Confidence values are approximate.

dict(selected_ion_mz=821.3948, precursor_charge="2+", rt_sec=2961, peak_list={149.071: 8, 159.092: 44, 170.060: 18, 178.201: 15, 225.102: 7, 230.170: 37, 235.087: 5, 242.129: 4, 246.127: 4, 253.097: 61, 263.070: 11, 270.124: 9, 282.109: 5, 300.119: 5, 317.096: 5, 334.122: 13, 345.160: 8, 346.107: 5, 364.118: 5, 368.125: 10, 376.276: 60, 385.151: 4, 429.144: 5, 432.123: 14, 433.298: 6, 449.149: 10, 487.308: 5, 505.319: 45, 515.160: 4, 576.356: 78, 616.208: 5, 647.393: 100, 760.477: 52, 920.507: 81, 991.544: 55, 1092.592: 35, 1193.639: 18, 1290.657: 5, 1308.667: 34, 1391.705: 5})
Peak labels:
376.28: y1 +K[TMT6plex]
505.32: y2 +E
576.36: y3 +A
647.39: y4 +A
760.48: y5 +L
920.51: y6 +C[Carbamidomethyl]
991.54: y7 +A
1092.59: y8 +T
1193.64: y9 +T
1308.67: y10 +D
334.12: b2 +WM[Oxidation]
449.15: b3 +D
487.31: y2-18
1290.66: y10-18
1391.71: y11-64
270.12: b2-64
385.15: b3-64
263.07: int M[Oxidation]D
345.16: int AC[Carbamidomethyl]L
346.11: int M[Oxidation]DT-18
364.12: int M[Oxidation]DT
159.09: imm W
230.17: whole tag
Potential peptides:
#1 WM[Oxidation]DTTAC[Carbamidomethyl]LAAEK[TMT6plex] (99%)
Chemical formula: C67[13C]4H113N16[15N]O23S2 | Precursor mass error: +0.6 ppm | Protein's organism: Mus musculus | Observed mass: 1640.775 Da | Order not fixed by the main ion series: W1-M2

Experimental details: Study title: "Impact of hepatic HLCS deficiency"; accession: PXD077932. Material from Mus musculus was analysed. Sample details: run type: fraction series; material: liver; genotype: Hlcs floxed; time: 24 h fasted; tmt mix: eGFP-injected control and iCre-injected Hlcs liver knockout; fraction: 21. Protease: trypsin. How were the spectra acquired? On Orbitrap Fusion Lumos, using HCD.